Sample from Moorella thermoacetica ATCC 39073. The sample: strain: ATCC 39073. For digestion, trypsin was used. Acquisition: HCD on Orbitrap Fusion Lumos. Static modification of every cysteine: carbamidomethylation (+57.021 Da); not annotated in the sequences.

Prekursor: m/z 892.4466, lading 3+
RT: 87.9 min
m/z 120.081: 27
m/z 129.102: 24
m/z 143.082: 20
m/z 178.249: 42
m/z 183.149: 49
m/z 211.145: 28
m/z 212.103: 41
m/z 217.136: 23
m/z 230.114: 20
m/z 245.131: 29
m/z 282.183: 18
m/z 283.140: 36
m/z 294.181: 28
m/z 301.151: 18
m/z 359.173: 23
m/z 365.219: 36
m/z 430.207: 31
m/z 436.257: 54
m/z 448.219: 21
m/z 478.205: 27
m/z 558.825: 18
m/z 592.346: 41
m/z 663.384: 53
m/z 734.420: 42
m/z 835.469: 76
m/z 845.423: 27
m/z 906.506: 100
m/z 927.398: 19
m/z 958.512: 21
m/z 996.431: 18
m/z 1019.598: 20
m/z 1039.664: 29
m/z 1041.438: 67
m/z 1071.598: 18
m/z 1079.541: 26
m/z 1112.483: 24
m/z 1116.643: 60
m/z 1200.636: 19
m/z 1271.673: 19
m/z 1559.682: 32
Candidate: AASAFAPGDHASTFGGNPLATAAGVAAFK (99%)
Modifications: none | Cleavages seen: 14 of 28 | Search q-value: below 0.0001
Fragment annotation: 294.181 -> y2; 365.219 -> y3; 436.257 -> y4; 592.346 -> y6; 663.384 -> y7; 734.420 -> y8; 835.469 -> y9; 906.506 -> y10; 1019.598 -> y11; 1116.643 -> y12; 558.825 -> y12++; 143.082 -> b2; 230.114 -> b3; 301.151 -> b4; 448.219 -> b5; 1559.682 -> b17; 129.102 -> y1-H2O; 212.103 -> b3-H2O; 283.140 -> b4-H2O; 430.207 -> b5-H2O; 183.149 -> int(PL-CO); 211.145 -> int(PL); 282.183 -> int(PLA); 478.205 -> int(PGDHA); 120.081 -> immonium F